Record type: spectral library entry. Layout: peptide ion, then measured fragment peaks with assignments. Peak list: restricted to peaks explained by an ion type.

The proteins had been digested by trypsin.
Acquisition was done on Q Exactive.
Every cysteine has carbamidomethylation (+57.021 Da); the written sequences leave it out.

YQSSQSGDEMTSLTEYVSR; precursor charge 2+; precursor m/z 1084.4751
158.09	6	y1-NH3
175.12	14	y1
198.09	11	internal-QS-H2O
216.10	11	internal-QS
262.15	32	y2
275.10	33	b2-NH3
292.13	60	b2
361.22	16	y3
524.28	55	y4
653.32	21	y5
754.37	82	y6
867.47	14	y7
954.49	65	y8
1055.53	100	y9
1186.58	30	y10
1315.61	56	y11
1487.66	50	y13
1556.71	20	y14-H2O
Probability correct: 99%

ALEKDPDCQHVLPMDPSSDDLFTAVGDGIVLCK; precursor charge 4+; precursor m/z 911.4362
157.13	6	a2
185.09	5	internal-PS
185.13	6	b2
274.12	4	internal-LC
307.14	43	y2
344.13	13	internal-PMD
420.23	35	y3
502.18	38	internal-PSSDD
519.30	22	y4
539.28	5	b5-H2O
557.30	23	b5
615.26	5	internal-PSSDDL
638.24	5	internal-PDCQH
647.29	7	b11^2
689.40	20	y6
769.37	5	b7
804.43	5	y7
861.45	66	y8
929.41	6	b8
960.52	12	y9
1031.56	6	y10
1132.60	16	y11
1194.52	15	b10
1293.60	8	b11
1406.67	58	b12
1749.80	100	b15
Probability correct: 85%
Alternatives: ALEKDPDCQHVLPMDPSSNDLFTAVGDGIVLCK selected as M+1, 10%